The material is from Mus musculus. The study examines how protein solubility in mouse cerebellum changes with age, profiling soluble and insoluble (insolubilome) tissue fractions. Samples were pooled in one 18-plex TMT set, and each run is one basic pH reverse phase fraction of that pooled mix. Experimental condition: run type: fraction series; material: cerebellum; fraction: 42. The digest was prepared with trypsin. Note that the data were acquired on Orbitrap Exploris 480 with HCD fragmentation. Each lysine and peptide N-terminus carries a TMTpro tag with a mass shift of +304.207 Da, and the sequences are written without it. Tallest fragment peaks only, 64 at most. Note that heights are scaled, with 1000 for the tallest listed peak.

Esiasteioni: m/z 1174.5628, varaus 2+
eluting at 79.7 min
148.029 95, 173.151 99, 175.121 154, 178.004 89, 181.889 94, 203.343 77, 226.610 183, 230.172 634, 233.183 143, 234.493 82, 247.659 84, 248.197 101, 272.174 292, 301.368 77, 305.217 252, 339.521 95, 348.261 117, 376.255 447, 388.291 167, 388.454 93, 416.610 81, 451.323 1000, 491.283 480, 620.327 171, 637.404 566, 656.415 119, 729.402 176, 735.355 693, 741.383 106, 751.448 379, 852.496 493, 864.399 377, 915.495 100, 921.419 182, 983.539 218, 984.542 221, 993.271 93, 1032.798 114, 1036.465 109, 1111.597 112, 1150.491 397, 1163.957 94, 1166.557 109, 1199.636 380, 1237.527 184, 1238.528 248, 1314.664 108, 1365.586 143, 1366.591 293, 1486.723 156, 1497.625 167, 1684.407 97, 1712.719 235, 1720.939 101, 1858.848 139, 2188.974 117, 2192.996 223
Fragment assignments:
ion	m/z
y1	451.32
y2	637.40
y3	751.45
y4	852.50
y5	983.54
y6	1111.60
b1	376.26
b2	491.28
b3	620.33
b4	735.36
b5	864.40
b6	921.42
b8	1150.49
b9	1237.53
b10	1365.59
a1	348.26
cleaved tag	305.22
y5 13C	984.54
b9 13C	1238.53
Suggested sequence: ADEDEGNDSQMTNWK [very strong]
Elemental formula: C85[13C]14H152N22[15N]4O37S
Intensity explained: 54%
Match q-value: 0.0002
Taxon: Mus musculus
Stretches of unproven order: N7-D8